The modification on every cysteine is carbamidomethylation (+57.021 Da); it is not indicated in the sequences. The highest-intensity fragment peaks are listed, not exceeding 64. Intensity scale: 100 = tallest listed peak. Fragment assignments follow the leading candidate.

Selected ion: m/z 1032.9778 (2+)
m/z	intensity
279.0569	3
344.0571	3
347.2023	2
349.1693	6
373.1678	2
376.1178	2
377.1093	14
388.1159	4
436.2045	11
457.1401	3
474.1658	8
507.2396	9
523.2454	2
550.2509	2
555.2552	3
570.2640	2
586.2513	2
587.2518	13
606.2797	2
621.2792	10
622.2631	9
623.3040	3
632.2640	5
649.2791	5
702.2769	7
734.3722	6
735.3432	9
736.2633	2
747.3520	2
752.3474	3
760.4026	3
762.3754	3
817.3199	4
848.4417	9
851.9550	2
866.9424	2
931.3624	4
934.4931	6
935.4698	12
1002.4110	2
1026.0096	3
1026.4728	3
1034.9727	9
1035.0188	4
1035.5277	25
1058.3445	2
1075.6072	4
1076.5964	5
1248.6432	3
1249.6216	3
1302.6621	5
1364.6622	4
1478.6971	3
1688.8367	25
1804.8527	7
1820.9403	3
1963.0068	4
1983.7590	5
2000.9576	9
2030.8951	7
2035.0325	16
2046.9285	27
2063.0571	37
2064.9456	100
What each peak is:
349.1693 → y3
436.2045 → y4
507.2396 → y5
621.2792 → y6
734.3722 → y7
934.4931 → y9
1035.5277 → y10
1248.6432 → y12
1478.6971 → y14
1688.8367 → y16
377.1093 → b3
474.1658 → b4
587.2518 → b5
702.2769 → b6
931.3624 → b8
457.1401 → b4-NH3
2064.9456 → precursor
Proposed peptides:
- NM(ox)DPLN(deam)DNVTSLLNASSDK | 0.70
- NM(ox)DPLNDN(deam)VTSLLNASSDK | 0.30
Positional isomers that this scan does not fully resolve.
Protein: Myosin-11 (Myh11, O08638); Species: Mus musculus; Neutral mass: 2063.941 Da

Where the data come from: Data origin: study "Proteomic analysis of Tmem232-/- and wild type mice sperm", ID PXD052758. Sample origin: Mus musculus. Cleavage enzyme: trypsin. Instrument of acquisition: timsTOF Pro. Where isotope peaks gave a fragment's charge, it was converted to its singly charged m/z.